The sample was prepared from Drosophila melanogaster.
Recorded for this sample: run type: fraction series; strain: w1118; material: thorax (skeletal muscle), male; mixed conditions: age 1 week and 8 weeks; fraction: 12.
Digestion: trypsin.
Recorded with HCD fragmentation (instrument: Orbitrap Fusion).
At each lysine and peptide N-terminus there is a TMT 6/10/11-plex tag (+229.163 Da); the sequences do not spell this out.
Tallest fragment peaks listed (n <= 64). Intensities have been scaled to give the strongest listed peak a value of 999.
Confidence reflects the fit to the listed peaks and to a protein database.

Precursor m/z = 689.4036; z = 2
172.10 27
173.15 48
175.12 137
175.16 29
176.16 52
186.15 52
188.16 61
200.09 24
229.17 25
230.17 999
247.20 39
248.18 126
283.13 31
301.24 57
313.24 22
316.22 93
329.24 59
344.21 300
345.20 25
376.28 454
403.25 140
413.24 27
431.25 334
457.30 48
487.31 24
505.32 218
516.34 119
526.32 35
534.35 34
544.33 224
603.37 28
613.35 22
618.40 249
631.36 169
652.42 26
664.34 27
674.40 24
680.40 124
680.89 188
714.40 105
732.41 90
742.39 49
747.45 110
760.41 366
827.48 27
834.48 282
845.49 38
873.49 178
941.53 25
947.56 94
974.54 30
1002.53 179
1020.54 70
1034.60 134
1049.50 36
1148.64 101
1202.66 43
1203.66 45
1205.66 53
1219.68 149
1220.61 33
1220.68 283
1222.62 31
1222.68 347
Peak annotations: {"376.28": "y1 +K", "505.32": "y2 +E", "618.40": "y3 +L", "747.45": "y4 +E", "834.48": "y5 +S", "947.56": "y6 +L", "1034.60": "y7 +S", "344.21": "b1 +N", "431.25": "b2 +S", "544.33": "b3 +L", "631.36": "b4 +S", "760.41": "b5 +E", "873.49": "b6 +L", "1002.53": "b7 +E", "487.31": "y2-H2O", "413.24": "b2-H2O", "526.32": "b3-H2O", "613.35": "b4-H2O", "742.39": "b5-H2O", "316.22": "a1", "403.25": "a2", "516.34": "a3", "603.37": "a4", "732.41": "a5", "845.49": "a6", "974.54": "a7", "680.40": "precursor-H2O++", "680.89": "precursor-NH3++", "230.17": "whole tag"}
Interpretation: NSLSELEK
Conf.: 99%
Calculated mass: 1376.7917 Da
Bonds covered: 7 of 7
Measured neutral mass: 1376.793 Da
Order not fixed by the main ion series: none